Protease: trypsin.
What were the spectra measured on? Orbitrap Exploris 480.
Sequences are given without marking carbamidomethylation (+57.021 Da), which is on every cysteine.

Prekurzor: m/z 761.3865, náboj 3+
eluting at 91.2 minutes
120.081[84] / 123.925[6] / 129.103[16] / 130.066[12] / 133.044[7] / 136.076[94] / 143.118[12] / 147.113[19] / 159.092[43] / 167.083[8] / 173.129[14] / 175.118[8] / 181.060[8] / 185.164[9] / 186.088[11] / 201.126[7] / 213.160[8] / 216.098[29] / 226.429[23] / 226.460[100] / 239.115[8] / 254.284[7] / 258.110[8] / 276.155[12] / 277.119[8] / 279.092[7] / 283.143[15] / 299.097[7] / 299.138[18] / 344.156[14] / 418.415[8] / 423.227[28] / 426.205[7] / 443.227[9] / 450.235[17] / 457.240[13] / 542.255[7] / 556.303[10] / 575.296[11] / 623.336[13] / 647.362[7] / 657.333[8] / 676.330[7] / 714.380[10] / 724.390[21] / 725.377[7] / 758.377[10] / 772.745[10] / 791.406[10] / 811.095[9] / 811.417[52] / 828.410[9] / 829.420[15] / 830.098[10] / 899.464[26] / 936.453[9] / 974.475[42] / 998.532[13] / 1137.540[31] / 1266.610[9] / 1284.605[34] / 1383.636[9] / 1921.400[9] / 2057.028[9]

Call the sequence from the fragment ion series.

The neutral mass calculated from the precursor m/z 761.3865 and charge 3+ is 2281.138 Da.

y series, read from the C-terminus, beginning at water plus a proton (19.018):
y1 147.113: +128.095 = K
y2 276.155: +129.042 = E
y3 423.227: +147.072 = F
y5 623.336: +200.109 = a gap, perhaps L/I + S, or T + V
y6 724.390: +101.054 = T
y7 811.417: +87.027 = S
y8 974.475: +163.058 = Y
y9 1137.540: +163.065 = Y
y10 1284.605: +147.065 = F
Subtracting the last y ion from MH+: 997.54 = an unassigned stretch

With a proton (1.007) as the starting point, the b ladder from the N-terminus reads:
b2 216.098: +215.091 = a gap, perhaps N + T, or Q + S
b3 344.156: +128.058 = Q
b4 457.240: +113.084 = L/I
b(n) 714.380: +257.140 = a gap, perhaps E + K, or R + T
b(n) 828.410: +114.030 = N
b(n) 899.464: +71.054 = A
b(n) 998.532: +99.068 = V

Result: [215.091 Da]QL[257.140 Da]NAVFYYST[200.109 Da]FEK, incomplete where a mass is shown. Any L could be I.

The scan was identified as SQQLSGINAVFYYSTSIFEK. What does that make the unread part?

215.091: SQ, 215.091 by calculation
257.140: SGI, 257.138 by calculation
200.109: SI, 200.116 by calculation
The whole peptide comes to 2281.127 Da, against 2281.138 measured.

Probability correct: 99%
Explained peaks: F immonium (120.081), y1-H2O (129.103), y2-NH3²⁺ (130.066), Y immonium (136.076), y1 (147.113), internal NA (186.088), b2 (216.098), y2 (276.155), internal FE (277.119), b3 (344.156), y3 (423.227), b4 (457.240), y5 (623.336), b7 (714.380), y6 (724.390), y7 (811.417), b8 (828.410), b9 (899.464), y8 (974.475), b10 (998.532), y9 (1137.540), y10-H2O (1266.610), y10 (1284.605)